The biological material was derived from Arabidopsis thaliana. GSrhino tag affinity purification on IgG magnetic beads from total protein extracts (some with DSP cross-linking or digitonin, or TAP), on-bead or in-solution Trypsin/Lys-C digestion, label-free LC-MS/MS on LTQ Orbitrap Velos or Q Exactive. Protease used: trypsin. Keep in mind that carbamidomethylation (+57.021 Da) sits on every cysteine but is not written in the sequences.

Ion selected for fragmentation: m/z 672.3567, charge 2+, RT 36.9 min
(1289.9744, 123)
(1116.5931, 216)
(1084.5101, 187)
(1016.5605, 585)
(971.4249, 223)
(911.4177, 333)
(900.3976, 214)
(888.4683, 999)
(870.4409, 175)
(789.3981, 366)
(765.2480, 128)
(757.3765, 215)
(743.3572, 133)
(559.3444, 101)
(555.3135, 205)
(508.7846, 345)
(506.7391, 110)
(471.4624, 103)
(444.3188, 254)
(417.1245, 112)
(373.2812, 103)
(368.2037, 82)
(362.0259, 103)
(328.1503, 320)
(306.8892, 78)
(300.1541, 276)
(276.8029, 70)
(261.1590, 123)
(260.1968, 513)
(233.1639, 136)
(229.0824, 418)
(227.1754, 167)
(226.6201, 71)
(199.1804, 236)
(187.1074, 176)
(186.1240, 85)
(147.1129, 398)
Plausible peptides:
* (ac)-GEVKVDDDAILK 99%
Formula: C58H98N14O22
Theoretical neutral mass: 1342.6980 Da
Error: +0.6 ppm
Intensity explained: 71%
Cleavages seen: 9 of 11
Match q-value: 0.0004
From protein: Chaperone DnaJ-domain superfamily protein (At5g22080, Q9C580)
Position in protein: 2-13
Protein's organism: Arabidopsis thaliana
Order taken from the database: G1-E2
Assignments:
147.1129 → y1
260.1968 → y2
373.2812 → y3
444.3188 → y4
559.3444 → y5
789.3981 → y7
888.4683 → y8
1016.5605 → y9
508.7846 → y9^2+
229.0824 → b2
328.1503 → b3
555.3135 → b5
900.3976 → b8
971.4249 → b9
1084.5101 → b10
300.1541 → a3
199.1804 → int(IL-CO)
227.1754 → int(IL)
417.1245 → int(DDDA)